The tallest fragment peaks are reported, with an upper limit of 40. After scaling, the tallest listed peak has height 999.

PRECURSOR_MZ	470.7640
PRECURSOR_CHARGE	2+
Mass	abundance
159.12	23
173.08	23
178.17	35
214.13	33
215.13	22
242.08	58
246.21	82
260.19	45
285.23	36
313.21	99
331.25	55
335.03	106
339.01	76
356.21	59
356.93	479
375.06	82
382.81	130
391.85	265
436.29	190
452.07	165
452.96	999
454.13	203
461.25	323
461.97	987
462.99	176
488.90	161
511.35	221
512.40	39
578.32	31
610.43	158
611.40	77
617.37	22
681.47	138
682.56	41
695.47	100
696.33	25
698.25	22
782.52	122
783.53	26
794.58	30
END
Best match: SATAVAH[+57.0215]VK
Conf.: 0.60
Close rivals: other [0.40]
Observed mass: 939.513 Da
Labelled peaks: 159.12 (b2), 242.08 (b3-H2O), 246.21 (y2), 260.19 (b3), 313.21 (b4-H2O), 331.25 (b4), 382.81 (y7-H2O^2+), 391.85 (y7^2+), 461.97 (precursor-H2O^2+), 511.35 (y4), 512.40 (y4 M+1), 610.43 (y5), 611.40 (y5 M+1), 681.47 (y6), 682.56 (y6 M+1), 695.47 (b7), 696.33 (b7 M+1), 782.52 (y7), 783.53 (y7 M+1), 794.58 (b8)

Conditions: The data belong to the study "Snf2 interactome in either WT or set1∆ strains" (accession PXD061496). The sample analysed here came from Saccharomyces cerevisiae. The sample: material: Snf2-GFP affinity purification; extract: GFP nanobody pull-down, in-gel trypsin digest. The sample was digested using trypsin. The data come from Orbitrap Fusion. Fragment masses are of low resolution, good to about 0.5 m/z.